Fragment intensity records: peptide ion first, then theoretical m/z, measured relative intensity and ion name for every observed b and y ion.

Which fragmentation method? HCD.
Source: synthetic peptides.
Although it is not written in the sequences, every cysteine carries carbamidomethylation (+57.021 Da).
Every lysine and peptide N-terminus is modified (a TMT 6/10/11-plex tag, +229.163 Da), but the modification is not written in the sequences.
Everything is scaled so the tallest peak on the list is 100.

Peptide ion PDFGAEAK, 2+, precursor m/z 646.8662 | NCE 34
442.250 [100%] = b2
851.482 [57%] = y6
447.313 [38%] = y2
704.414 [30%] = y5
376.276 [27%] = y1
846.419 [21%] = b6
589.318 [19%] = b3
576.355 [14%] = y3
717.377 [12%] = b5
917.457 [8%] = b7
966.509 [5%] = y7

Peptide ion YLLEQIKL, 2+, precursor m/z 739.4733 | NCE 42
393.234 [100%] = b1
506.318 [72%] = b2
489.360 [56%] = y2
876.503 [48%] = b5
748.444 [43%] = b4
619.402 [39%] = b3
602.444 [19%] = y3
859.545 [19%] = y5
989.587 [17%] = b6
730.502 [15%] = y4
972.629 [13%] = y6
673.926 [9%] = b7++

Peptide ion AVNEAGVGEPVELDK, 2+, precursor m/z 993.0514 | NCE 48
301.207 [100%] = b1
376.276 [53%] = y1
400.276 [41%] = b2
643.361 [41%] = b4
514.319 [40%] = b3
771.420 [28%] = b6
714.398 [15%] = b5
491.303 [9%] = y2
604.387 [8%] = y3
870.488 [7%] = b7
927.510 [7%] = b8
929.551 [6%] = y6
733.429 [5%] = y4
1056.552 [4%] = b9

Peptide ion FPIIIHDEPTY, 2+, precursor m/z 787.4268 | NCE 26
597.840 [100%] = b8++
380.182 [39%] = y3
813.544 [36%] = b5
1194.672 [33%] = b8
533.318 [28%] = b7++
696.890 [23%] = b10++
700.460 [20%] = b4
646.366 [18%] = b9++
761.310 [15%] = y6
377.239 [14%] = b1
1065.629 [12%] = b7
950.602 [11%] = b6
475.805 [9%] = b6++
1197.615 [9%] = y10
283.129 [6%] = y2
587.375 [6%] = b3
509.224 [4%] = y4
874.394 [4%] = y7
987.478 [2%] = y8
624.251 [1%] = y5

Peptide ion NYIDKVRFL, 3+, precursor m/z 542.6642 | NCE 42
507.276 [100%] = b2
735.387 [100%] = b4
546.826 [95%] = b5++
344.213 [71%] = b1
446.303 [66%] = y5++
620.361 [21%] = b3
279.170 [20%] = y2
641.890 [16%] = y8++
503.816 [15%] = y6++
435.271 [11%] = y3
534.340 [10%] = y4
1006.625 [10%] = y6
132.102 [9%] = y1
560.358 [9%] = y7++
1119.709 [5%] = y7
891.598 [3%] = y5

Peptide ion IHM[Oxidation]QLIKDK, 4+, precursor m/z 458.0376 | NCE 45
343.254 [100%] = b1
480.313 [66%] = b2
376.276 [43%] = y1
240.660 [42%] = b2++
481.326 [39%] = y4++
424.784 [26%] = y3++
491.303 [23%] = y2
537.868 [12%] = y5++
314.178 [9%] = b3++
378.207 [4%] = b4++
627.349 [4%] = b3
601.897 [3%] = y6++
675.415 [1%] = y7++
848.561 [1%] = y3

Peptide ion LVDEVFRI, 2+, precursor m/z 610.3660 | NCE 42
686.392 [100%] = b4
557.350 [94%] = b3
343.254 [51%] = b1
785.461 [41%] = b5
663.382 [39%] = y5
442.323 [23%] = b2
534.340 [18%] = y4
877.478 [18%] = y7
288.203 [9%] = y2
778.409 [8%] = y6
435.271 [5%] = y3
544.819 [5%] = b7++
132.102 [4%] = y1

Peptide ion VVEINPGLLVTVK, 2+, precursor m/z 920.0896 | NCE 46
557.350 [100%] = b3
329.239 [79%] = b1
428.307 [50%] = b2
376.276 [32%] = y1
784.477 [27%] = b5
670.434 [21%] = b4
576.392 [20%] = y3
475.344 [14%] = y2
938.551 [10%] = b7
675.460 [8%] = y4
788.544 [4%] = y5
1055.703 [4%] = y8
528.355 [2%] = y8++
1051.635 [2%] = b8
881.529 [1%] = b6
901.628 [1%] = y6
1164.719 [1%] = b9

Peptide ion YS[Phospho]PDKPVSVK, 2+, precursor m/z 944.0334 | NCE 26
376.276 [100%] = y1
1115.755 [76%] = y6
664.421 [70%] = y8++
558.381 [69%] = y6++
758.497 [63%] = y5
772.312 [63%] = b4
1327.835 [52%] = y8
560.232 [30%] = b2
393.234 [22%] = b1
1129.569 [14%] = b5
475.344 [9%] = y2
747.920 [7%] = y9++
661.445 [4%] = y4
756.399 [3%] = b9++
615.895 [2%] = y7++

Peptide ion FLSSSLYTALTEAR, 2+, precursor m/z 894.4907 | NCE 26
246.156 [100%] = y2
377.239 [80%] = b1
490.323 [72%] = b2
1298.659 [55%] = y12
1411.743 [48%] = y13
175.119 [35%] = y1
864.503 [35%] = b6
577.355 [34%] = b3
1542.825 [29%] = b12
1027.566 [28%] = b7
924.479 [26%] = y8
1211.627 [25%] = y11
1124.595 [21%] = y10
761.415 [19%] = y7
1413.783 [19%] = b11
664.387 [18%] = b4
1037.563 [18%] = y9
1312.735 [18%] = b10
751.419 [15%] = b5
1128.614 [15%] = b8
1199.651 [14%] = b9
589.330 [13%] = y5
660.367 [11%] = y6
1613.862 [11%] = b13
476.246 [10%] = y4

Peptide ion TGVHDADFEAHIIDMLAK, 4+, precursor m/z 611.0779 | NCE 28
584.291 [100%] = b14+++
447.313 [59%] = y2
470.560 [55%] = b11+++
508.254 [34%] = b12+++
560.397 [23%] = y3
376.276 [22%] = y1
806.464 [21%] = y5
636.807 [20%] = b10++
875.934 [19%] = b14++
370.200 [16%] = b5++
705.336 [16%] = b11++
545.949 [15%] = b13+++
627.972 [15%] = b15+++
919.548 [14%] = y6
941.454 [12%] = b15++
601.288 [11%] = b9++
691.437 [10%] = y4
312.687 [9%] = b4++
463.232 [9%] = b7++
487.308 [8%] = b3
665.666 [7%] = b16+++
405.719 [6%] = b6++
909.469 [5%] = y14++
761.878 [4%] = b12++
816.437 [4%] = y12++
851.955 [4%] = y13++
620.868 [3%] = y9++
689.345 [3%] = b17+++
280.702 [2%] = y3++
536.767 [2%] = b8++
758.923 [2%] = y11++
1032.632 [2%] = y7
224.160 [1%] = y2++
652.335 [1%] = y15+++
818.420 [1%] = b13++
997.996 [1%] = b16++
1272.606 [1%] = b10

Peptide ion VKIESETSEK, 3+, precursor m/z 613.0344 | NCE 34
464.815 [100%] = b4++
572.853 [57%] = b6++
909.473 [51%] = y6
592.350 [48%] = y3
754.932 [44%] = y9++
623.376 [41%] = b7++
693.398 [40%] = y4
376.276 [37%] = y1
508.331 [30%] = b5++
400.294 [29%] = b3++
343.752 [28%] = b2++
731.414 [24%] = b9++
1038.515 [23%] = y7
505.318 [22%] = y2
329.239 [18%] = b1
666.892 [18%] = b8++
822.441 [7%] = y5
1151.599 [6%] = y8
1144.698 [4%] = b6

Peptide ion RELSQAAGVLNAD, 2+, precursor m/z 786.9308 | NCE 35
521.796 [100%] = b8++
571.330 [63%] = b9++
684.893 [41%] = b11++
1042.584 [31%] = b8
627.872 [30%] = b10++
1141.653 [23%] = b9
720.412 [18%] = b12++
493.285 [14%] = b7++
457.766 [10%] = b6++
1254.737 [8%] = b10
205.082 [7%] = y2
985.563 [7%] = b7
843.489 [5%] = b5
134.045 [4%] = y1
319.125 [4%] = y3
386.271 [4%] = b1
432.209 [3%] = y4
515.314 [3%] = b2